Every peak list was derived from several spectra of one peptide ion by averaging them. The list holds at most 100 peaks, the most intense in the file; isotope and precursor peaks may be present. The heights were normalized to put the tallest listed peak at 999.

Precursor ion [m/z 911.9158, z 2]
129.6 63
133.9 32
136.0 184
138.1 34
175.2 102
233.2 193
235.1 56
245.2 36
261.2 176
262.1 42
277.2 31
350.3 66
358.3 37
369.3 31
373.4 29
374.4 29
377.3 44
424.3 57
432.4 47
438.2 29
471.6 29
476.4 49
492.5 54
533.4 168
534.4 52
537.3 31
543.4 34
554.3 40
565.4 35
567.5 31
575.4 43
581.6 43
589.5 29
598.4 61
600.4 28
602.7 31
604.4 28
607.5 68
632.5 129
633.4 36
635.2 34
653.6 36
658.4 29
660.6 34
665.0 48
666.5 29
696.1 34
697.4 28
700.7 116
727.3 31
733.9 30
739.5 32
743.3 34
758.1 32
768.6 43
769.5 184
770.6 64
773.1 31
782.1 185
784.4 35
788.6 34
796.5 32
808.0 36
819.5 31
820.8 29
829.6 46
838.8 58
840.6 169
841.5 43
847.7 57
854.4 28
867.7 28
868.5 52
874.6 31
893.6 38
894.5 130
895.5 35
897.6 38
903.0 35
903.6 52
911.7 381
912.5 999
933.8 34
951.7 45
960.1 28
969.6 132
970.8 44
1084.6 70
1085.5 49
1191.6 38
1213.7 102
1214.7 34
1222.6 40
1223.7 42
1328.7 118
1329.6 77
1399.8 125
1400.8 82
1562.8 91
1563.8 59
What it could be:
1. FLYADEDEAHVTQER, almost certain, 99%
Elemental formula: C79H115N21O29 | Calculated mass: 1821.8170 Da | Share of listed intensity explained: 46% | Backbone bonds with an ion: 13 of 14 | Order not fixed by the main ion series: Q13-E14
Interpreted peaks:
136.0,Y immonium
175.2,y1
233.2,a2
261.2,b2
424.3,b3
432.4,y3
533.4,y4
534.4,y4 13C
607.5,y10(2+)
632.5,y5
633.4,y5 13C
665.0,y11(2+)
700.7,y12(2+)
739.5,b6
769.5,y6
770.6,y6 13C
782.1,y13(2+)
838.8,y14(2+)
840.6,y7
841.5,y7 13C
854.4,b7
903.0,prec-18(2+)
969.6,y8
970.8,y8 13C
1084.6,y9
1085.5,y9 13C
1191.6,b10
1213.7,y10
1214.7,y10 13C
1328.7,y11
1329.6,y11 13C
1399.8,y12
1400.8,y12 13C
1562.8,y13
1563.8,y13 13C

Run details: In terms of species, the sample is from Zea mays. These are HCD spectra. MS2 resolution: low (0.5 m/z tolerance).